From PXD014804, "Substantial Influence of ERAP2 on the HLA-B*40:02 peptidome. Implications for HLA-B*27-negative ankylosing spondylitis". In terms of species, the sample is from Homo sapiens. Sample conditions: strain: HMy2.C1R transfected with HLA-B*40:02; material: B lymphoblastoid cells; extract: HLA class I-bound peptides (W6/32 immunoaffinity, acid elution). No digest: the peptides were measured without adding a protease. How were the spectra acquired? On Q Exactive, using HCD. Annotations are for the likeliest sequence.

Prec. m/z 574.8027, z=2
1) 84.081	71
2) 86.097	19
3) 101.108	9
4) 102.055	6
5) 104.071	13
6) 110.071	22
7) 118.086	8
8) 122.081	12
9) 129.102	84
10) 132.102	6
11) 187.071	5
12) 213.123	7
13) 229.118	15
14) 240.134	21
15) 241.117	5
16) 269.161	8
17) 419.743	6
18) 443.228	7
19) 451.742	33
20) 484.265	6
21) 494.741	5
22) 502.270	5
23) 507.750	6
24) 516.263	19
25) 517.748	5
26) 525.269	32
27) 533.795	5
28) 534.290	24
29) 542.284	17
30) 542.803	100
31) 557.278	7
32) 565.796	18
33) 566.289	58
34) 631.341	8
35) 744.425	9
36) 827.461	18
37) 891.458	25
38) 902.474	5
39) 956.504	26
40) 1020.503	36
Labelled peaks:
immonium K-NH3	84.081
immonium L/I	86.097
a1	101.108
immonium E	102.055
y1	118.086
y2-H2O	229.118
b2-H2O	240.134
b2-NH3	241.117
b7-NH3^2	443.228
b7^2	451.742
b8-NH3^2	507.750
b8^2	516.263
parent-CH4SO^2	542.803
parent-H2O^2	565.796
parent-NH3^2	566.289
y5	631.341
y6	744.425
y7-CH4SO	827.461
y7	891.458
b7	902.474
y8-CH4SO	956.504
y8	1020.503
Best match: KEM(ox)IRLDEV (confidence 0.99)
Modified residues: oxidation on M3
Calculated mass: 1147.5907 Da
Precursor error: +0.1 ppm
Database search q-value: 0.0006
Protein: Short transient receptor potential channel 4-associated protein (TRPC4AP, Q8TEL6)
Protein positions: 219-227
Species: Homo sapiens
Measured neutral mass: 1147.591 Da